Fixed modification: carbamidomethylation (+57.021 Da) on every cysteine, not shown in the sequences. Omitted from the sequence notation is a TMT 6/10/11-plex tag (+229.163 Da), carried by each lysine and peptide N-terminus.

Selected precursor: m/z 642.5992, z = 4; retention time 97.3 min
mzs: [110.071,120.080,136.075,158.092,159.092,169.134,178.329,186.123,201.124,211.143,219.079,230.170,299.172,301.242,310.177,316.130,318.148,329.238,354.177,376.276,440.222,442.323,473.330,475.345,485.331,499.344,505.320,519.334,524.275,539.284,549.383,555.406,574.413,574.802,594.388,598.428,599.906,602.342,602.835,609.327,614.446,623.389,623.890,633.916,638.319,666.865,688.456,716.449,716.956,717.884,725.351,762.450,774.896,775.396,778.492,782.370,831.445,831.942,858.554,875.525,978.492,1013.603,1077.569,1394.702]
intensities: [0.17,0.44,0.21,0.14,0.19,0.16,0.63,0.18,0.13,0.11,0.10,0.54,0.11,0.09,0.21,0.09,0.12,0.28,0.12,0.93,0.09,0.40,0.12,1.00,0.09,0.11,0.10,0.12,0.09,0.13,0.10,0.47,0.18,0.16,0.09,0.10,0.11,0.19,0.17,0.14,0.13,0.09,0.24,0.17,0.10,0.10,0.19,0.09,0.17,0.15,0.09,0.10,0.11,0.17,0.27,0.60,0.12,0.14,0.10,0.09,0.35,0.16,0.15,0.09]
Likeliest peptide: YMNSGPVVAM(+15.99)VWEGLNVVK
Est. probability: 0.99
Competing matches: -
Modifications: oxidation on M10; Error: -0.6 ppm; Share of listed intensity explained: 38%; Cleavages seen: 12 of 18
Annotated peaks: immonium Y 136.075, immonium W 159.092, cleaved tag 230.170, int VAM(+15.99) 318.148, y1 376.276, y2 475.345, b2 524.275, y3 574.413, b3 638.319, y4 688.456, b4 725.351, b5 782.370, y6 858.554, b7 978.492, b8 1077.569, b11 1394.702

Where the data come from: Sampled organism(s): Homo sapiens. Conditions of this sample: material: cultured cells. The protease here was trypsin. Fragmentation by HCD; spectra measured on Orbitrap Fusion Lumos.